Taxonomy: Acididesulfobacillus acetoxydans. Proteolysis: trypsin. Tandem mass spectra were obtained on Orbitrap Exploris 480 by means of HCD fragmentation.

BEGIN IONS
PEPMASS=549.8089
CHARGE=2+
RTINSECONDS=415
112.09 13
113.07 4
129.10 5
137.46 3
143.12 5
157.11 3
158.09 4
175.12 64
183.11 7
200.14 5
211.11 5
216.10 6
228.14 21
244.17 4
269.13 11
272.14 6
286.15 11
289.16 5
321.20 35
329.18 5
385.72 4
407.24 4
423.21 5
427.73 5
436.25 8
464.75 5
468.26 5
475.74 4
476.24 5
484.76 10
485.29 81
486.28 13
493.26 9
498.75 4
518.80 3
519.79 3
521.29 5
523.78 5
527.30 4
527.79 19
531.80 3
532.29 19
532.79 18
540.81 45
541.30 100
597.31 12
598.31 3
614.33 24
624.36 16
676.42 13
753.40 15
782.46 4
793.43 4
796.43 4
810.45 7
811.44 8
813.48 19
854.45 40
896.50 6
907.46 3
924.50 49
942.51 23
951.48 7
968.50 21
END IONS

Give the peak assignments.
y1 +R at 175.12 | y2 +N at 289.16 | y4 +PV at 485.29 | y5++ +R at 321.20 | y6++ +E at 385.72 | y7++ +T at 436.25 | y8++ +N at 493.26 | b2 +LN at 228.14 | b3 +T at 329.18 | b5 +ER at 614.33 | b7 +PV at 810.45 | b8 +N at 924.50 | y1-H2O at 157.11 | y1-NH3 at 158.09 | y2-NH3 at 272.14 | y4-NH3 at 468.26 | y5-NH3 at 624.36 | y6-NH3 at 753.40 | y7-NH3 at 854.45 | y7-NH3++ at 427.73 | y8-NH3 at 968.50 | y8-NH3++ at 484.76 | b2-NH3 at 211.11 | b7-NH3 at 793.43 | b8-NH3 at 907.46 | a2 at 200.14 | a7 at 782.46 | a8 at 896.50 | parent-H2O++ at 540.81 | parent-NH3++ at 541.30 | int(NT) at 216.10 | int(ER) at 286.15 | imm R-NH3 at 112.09

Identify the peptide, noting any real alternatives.
LNTERPVNR (0.99)

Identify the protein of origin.
Methylenetetrahydrofolate reductase (DEACI_0514, A0A8S0X389), residues 341 to 349.